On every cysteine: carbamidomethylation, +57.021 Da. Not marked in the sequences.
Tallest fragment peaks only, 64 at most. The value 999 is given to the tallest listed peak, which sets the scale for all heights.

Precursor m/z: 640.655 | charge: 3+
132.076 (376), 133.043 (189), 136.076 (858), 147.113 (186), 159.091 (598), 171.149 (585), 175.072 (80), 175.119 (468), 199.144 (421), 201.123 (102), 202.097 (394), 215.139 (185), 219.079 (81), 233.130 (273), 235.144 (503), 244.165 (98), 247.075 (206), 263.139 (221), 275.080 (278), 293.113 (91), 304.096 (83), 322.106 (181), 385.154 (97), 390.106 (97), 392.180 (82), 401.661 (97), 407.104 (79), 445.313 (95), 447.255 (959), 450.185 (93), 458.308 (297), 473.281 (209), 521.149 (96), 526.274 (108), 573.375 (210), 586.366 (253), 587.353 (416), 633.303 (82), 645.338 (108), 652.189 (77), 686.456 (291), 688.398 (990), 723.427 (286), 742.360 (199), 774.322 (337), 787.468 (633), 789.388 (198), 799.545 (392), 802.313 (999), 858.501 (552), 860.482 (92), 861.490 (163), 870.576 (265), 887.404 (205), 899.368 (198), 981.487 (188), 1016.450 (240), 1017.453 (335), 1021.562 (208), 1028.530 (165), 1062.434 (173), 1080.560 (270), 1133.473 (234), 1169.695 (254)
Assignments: 133.043 = imm C(cam); 147.113 = y1; 275.080 = b2; 390.106 = b3; 445.313 = y4; 521.149 = b4; 573.375 = y5; 652.189 = b5; 686.456 = y6; 799.545 = y7; 870.576 = y8; 1169.695 = y11
Sequence: NCDMMVGNQALIQGLKK, 0.90
Modified residues: only the fixed ones | Calculated monoisotopic mass: 1918.9427 Da | Explained intensity: 14% | Backbone bonds with an ion: 11 of 16 | Precursor neutral mass: 1918.943 Da | Residues whose order the peaks leave open: N1-C2, G7-Q9, G14-K16

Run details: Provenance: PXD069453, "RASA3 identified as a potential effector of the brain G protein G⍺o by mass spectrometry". The sample originates from Mus musculus. Sample details: material: whole brain lysate immunoprecipitate; treatment: anti-Gαo IP, GDP; dose: 100 µM nucleotide; extract: gel plug in-gel tryptic digest. For digestion, trypsin was used. Fragmentation by HCD; spectra measured on Q Exactive Plus.